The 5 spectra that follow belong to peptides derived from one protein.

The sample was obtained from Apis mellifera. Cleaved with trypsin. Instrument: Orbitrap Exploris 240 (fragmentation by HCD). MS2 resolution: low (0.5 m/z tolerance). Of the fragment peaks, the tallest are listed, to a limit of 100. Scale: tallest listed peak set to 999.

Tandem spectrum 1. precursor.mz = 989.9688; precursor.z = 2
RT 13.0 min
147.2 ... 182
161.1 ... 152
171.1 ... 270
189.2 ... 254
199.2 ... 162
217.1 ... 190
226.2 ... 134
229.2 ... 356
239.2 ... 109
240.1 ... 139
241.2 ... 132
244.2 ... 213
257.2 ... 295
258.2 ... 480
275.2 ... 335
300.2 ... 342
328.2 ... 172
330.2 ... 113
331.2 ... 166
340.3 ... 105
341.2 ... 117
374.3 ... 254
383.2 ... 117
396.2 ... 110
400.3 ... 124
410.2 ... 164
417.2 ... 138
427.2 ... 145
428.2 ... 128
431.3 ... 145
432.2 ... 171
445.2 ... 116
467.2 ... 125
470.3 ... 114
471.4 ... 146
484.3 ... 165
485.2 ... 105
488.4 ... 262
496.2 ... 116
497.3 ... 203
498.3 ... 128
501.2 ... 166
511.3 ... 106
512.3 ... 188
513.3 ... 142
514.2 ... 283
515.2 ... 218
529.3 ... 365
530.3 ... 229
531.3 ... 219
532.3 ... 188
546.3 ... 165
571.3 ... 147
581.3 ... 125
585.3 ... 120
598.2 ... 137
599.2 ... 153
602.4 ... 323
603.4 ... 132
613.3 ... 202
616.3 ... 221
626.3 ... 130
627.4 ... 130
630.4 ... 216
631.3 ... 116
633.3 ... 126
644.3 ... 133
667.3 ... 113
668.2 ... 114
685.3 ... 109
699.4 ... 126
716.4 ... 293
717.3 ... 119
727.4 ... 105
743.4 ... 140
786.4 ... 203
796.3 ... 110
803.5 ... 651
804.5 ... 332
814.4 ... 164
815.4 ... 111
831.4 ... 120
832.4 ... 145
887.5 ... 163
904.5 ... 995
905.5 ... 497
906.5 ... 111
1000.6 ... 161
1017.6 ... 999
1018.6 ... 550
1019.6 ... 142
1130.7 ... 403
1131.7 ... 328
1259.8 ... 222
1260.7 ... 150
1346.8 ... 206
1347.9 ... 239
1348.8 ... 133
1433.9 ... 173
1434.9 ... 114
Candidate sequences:
  TSENNSSEILTSNNNVQK (confidence 0.99)
Marked peaks:
y9 1017.6
y8 904.5
y7 803.5
y9 isotope 1018.6
y8 isotope 905.5
y10 1130.7
b5-NH3 529.3
b3-H2O 300.2
y2 275.2
y7 isotope 804.5
y10 isotope 1131.7
y5 602.4
y6 716.4
b2-H2O 171.1
y4 488.4
y3 374.3
b2 189.2
y11 1259.8
b6-NH3 616.3
y11^2 630.4
y12 1346.8
y1 147.2
y13 1433.9
b4 432.2
b5 546.3
y9-NH3 1000.6
a2 161.1
y11 isotope 1260.7
y4-NH3 471.4
b8-NH3 832.4
y5 isotope 603.4
b6 633.3
y6-NH3 699.4
b8-H2O 831.4
y6 isotope 717.3
y13 isotope 1434.9

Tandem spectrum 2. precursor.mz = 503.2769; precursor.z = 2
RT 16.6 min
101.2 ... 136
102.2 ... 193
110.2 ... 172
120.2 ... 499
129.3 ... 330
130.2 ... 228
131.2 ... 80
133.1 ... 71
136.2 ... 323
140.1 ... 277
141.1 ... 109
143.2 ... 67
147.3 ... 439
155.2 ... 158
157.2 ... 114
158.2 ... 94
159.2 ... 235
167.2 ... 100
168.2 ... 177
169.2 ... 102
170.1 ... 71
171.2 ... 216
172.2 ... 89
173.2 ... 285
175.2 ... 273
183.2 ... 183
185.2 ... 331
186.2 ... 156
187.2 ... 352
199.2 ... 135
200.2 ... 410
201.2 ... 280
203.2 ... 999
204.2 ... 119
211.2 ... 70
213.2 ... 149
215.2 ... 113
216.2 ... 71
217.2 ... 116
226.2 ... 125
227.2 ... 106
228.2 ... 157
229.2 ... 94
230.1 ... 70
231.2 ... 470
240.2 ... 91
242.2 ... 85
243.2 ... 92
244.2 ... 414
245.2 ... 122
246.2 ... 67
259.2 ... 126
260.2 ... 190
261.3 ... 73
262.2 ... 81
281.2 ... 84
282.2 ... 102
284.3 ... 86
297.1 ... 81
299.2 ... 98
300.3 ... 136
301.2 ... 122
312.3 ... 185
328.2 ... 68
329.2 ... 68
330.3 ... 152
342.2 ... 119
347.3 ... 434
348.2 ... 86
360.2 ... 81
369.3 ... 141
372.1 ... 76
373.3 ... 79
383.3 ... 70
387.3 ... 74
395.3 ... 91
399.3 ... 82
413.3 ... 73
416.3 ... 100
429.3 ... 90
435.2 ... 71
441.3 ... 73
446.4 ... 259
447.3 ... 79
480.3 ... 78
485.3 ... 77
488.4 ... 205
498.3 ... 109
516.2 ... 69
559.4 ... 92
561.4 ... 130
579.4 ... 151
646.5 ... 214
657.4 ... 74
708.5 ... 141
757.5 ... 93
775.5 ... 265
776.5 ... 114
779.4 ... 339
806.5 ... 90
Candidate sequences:
  TEESIVSIK (confidence 0.99)
Marked peaks:
a2 203.2
b2 231.2
y1 147.3
y3 347.3
y1-H2O 129.3
y7 775.5
y4 446.4
y6 646.5
y2 260.2
y3-NH3 330.3
b2-H2O 213.2
b3-H2O 342.2
y7 isotope 776.5
y7-H2O 757.5
y5 559.4
y2-NH3 243.2
y4-NH3 or b4-H2O 429.3
y2-H2O 242.2
b3 360.2
b4 447.3
y3-H2O 329.2

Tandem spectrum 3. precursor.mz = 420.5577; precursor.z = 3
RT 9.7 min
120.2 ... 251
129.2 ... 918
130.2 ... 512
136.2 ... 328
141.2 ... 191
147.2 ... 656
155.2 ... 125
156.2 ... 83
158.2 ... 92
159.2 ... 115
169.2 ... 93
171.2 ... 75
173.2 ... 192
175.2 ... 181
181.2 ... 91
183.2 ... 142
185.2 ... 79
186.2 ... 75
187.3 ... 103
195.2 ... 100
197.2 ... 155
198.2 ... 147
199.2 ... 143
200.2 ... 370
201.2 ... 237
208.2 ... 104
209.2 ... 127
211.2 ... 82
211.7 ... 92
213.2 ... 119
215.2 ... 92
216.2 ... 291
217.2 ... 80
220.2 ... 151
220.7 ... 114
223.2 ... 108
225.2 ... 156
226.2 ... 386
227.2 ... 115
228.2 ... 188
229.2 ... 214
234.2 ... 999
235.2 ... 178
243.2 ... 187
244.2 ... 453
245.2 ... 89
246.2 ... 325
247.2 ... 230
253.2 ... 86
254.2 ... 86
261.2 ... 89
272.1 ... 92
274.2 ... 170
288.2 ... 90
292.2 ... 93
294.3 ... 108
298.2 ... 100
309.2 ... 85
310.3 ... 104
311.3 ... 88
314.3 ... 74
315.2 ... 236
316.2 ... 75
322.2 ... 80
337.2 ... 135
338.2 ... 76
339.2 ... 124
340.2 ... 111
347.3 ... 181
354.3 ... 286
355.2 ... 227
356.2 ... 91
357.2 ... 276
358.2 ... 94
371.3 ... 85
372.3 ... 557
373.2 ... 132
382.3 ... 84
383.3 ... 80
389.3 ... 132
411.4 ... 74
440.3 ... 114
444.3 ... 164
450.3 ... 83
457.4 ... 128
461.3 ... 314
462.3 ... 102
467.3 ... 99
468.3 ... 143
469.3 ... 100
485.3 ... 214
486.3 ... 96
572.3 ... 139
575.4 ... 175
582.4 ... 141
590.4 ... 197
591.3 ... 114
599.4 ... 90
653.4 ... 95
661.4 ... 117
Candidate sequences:
  KNEINAENISK (confidence 0.99)
Marked peaks:
y2 234.2
y1-H2O 129.2
y1 147.2
b3 372.3
b2-NH3 226.2
y4 461.3
y2-H2O 216.2
b4 485.3
y5 590.4
b2 243.2
y3 347.3
b2-H2O 225.2
b4-NH3 468.3
b3 isotope 373.2
b8^2 or a4 457.4
y6 661.4
y4 isotope 462.3
b4-H2O 467.3
b4 isotope 486.3
a2 215.2
b5 599.4

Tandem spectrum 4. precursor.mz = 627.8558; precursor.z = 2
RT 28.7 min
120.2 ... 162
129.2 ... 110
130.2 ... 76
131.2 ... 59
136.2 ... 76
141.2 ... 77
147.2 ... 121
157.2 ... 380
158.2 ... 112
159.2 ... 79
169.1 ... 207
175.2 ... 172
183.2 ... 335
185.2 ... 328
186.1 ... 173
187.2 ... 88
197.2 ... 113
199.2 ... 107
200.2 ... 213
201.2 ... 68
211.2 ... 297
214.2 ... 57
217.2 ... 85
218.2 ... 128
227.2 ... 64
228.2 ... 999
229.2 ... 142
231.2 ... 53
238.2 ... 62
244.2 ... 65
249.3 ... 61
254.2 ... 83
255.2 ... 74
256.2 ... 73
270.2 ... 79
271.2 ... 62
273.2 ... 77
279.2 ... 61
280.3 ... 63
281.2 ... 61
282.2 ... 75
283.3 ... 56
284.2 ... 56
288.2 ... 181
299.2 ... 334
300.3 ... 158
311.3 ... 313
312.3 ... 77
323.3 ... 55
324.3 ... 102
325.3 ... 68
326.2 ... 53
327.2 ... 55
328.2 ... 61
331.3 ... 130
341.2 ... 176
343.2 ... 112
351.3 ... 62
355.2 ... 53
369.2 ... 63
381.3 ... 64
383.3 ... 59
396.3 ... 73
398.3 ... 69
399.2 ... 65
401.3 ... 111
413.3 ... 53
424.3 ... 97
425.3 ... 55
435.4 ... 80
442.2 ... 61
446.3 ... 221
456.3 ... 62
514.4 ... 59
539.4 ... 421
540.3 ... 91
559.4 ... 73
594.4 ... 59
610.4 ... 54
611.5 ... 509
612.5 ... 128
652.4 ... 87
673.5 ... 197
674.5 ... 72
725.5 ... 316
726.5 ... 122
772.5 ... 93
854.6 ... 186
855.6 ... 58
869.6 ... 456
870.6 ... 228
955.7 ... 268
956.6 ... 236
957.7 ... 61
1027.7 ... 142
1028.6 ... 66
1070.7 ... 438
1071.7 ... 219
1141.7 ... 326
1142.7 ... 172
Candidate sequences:
  LNASPVNIDIAK (confidence 0.99)
Marked peaks:
b2 228.2
y8 869.6
b3 299.2
y11 1141.7
b2-NH3 211.2
y9 956.6
y8 isotope 870.6
y4 446.3
a2 or y2-H2O 200.2
y6 673.5
y11 isotope 1142.7
y10 1027.7
y3 331.3
y2 218.2
y1 147.2
y1-H2O 129.2
y7 772.5
y8^2 435.4
b3-NH3 282.2
y5 559.4
y6 isotope 674.5
y10 isotope 1028.6
b4-NH3 369.2
y9 isotope 957.7
y10^2 514.4

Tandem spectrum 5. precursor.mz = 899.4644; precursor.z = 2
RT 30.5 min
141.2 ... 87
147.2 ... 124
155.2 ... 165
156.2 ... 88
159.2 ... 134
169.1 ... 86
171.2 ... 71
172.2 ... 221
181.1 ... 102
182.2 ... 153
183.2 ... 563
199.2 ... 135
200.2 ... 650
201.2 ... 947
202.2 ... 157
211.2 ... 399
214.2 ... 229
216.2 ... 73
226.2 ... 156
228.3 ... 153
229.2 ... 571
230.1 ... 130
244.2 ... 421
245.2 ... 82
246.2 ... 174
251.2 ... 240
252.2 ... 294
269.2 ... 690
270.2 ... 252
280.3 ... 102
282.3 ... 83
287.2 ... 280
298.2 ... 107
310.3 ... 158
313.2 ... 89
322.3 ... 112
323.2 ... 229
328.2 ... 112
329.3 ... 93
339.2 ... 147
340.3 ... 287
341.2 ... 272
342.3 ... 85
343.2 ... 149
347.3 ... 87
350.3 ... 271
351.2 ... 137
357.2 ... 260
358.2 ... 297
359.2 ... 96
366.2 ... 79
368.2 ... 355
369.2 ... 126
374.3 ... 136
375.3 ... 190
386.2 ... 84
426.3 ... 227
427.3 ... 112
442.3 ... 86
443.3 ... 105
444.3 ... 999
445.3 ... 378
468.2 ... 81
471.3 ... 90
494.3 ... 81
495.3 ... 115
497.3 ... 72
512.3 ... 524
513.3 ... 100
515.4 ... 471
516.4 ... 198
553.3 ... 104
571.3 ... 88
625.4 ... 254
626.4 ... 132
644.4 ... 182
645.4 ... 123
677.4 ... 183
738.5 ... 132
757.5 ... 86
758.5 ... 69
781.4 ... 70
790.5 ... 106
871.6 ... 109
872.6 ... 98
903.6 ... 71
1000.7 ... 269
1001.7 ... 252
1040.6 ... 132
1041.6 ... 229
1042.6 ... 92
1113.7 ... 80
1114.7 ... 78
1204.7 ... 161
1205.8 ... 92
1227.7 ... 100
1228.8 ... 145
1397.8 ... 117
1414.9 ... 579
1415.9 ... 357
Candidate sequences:
  EVVNENIENLEAPTVK (confidence 0.99)
Marked peaks:
y4 444.3
a2 201.2
b2 229.2
y5 515.4
b2-H2O 211.2
y4 isotope 445.3
y9 1000.7
b9 1041.6
y4-H2O 426.3
y5 isotope 516.4
y6 644.4
y2 246.2
b3-H2O 310.3
y2-H2O 228.3
y1 147.2
b3 328.2
y8 871.6
b5-H2O 553.3
y11 1227.7
b9 isotope 1042.6
b5 571.3
y3 347.3
b4 442.3
y7 757.5
y10 1113.7
y5-H2O 497.3
b7-NH3 781.4

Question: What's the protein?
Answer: Uncharacterized protein LOC727239 (LOC727239, A0A7M7ML58).

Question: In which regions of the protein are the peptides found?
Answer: LNASPVNIDIAK (110-121), EVVNENIENLEAPTVK (159-174), TEESIVSIK (230-238), KNEINAENISK (261-271), TSENNSSEILTSNNNVQK (379-396).

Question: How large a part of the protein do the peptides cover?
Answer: The peptides cover 66 of the 452 residues, i.e. 15%.